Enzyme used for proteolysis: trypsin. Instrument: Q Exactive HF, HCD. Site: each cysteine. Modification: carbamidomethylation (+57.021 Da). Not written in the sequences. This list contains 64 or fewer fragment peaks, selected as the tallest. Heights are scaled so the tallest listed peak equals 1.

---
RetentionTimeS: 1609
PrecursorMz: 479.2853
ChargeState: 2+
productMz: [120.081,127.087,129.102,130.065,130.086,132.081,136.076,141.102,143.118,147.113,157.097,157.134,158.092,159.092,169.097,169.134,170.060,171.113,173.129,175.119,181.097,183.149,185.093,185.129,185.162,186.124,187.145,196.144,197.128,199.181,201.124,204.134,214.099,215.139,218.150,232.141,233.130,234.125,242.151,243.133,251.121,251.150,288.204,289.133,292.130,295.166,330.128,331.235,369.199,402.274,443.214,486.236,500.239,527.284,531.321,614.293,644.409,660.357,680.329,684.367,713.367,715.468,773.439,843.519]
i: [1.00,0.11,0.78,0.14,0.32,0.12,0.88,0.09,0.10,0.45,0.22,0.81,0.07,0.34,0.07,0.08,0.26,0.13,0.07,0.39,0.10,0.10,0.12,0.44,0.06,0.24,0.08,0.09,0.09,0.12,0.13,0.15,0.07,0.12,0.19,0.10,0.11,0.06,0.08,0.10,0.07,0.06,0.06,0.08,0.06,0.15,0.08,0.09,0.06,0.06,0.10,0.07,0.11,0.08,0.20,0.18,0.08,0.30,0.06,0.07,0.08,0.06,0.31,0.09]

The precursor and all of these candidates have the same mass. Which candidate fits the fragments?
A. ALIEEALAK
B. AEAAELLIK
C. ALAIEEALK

Which one? A, ALIEEALAK. Matched b and y ions by option: 8 for A, 1 for B and 5 for C.

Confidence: almost certain
Labelled peaks: 129.102: y1-H2O | 130.086: y1-NH3 | 147.113: y1 | 157.134: a2 | 185.129: b2 | 201.124: y2-NH3 | 218.150: y2 | 330.128: internal EEA | 331.235: y3 | 402.274: y4 | 443.214: internal IEEA | 531.321: y5 | 660.357: y6 | 773.439: y7